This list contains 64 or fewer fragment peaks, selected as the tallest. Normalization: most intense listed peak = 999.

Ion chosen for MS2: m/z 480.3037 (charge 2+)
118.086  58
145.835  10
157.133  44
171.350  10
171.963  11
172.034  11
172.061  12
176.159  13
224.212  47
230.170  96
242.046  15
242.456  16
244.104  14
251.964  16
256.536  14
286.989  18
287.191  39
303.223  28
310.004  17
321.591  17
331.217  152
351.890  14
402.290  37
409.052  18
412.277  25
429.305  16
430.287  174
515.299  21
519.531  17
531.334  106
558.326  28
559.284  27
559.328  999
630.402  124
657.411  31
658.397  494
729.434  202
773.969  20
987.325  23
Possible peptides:
1. [TMT6plex]-TVEVAIV: almost certain
Formula: C41[13C]4H79N8[15N]O13
Monoisotopic mass: 958.5902 Da
Share of listed intensity explained: 82%
Measured neutral mass: 958.593 Da
Residues the ladder does not order: none
Matched peaks: 118.09 = y1 +V | 331.22 = b1 +[TMT6plex]-T | 430.29 = b2 +V | 559.33 = b3 +E | 658.40 = b4 +V | 729.43 = b5 +A | 412.28 = b2-H2O | 303.22 = a1 | 402.29 = a2 | 531.33 = a3 | 630.40 = a4 | 230.17 = intact tag

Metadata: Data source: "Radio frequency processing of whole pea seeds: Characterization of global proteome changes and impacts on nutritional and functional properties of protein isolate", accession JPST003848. The sample was taken from Lathyrus oleraceus subsp. oleraceus. The sample: material: seed protein isolate. Proteins were digested with trypsin. The peptide ions were fragmented by HCD; the mass spectrometer was Q Exactive.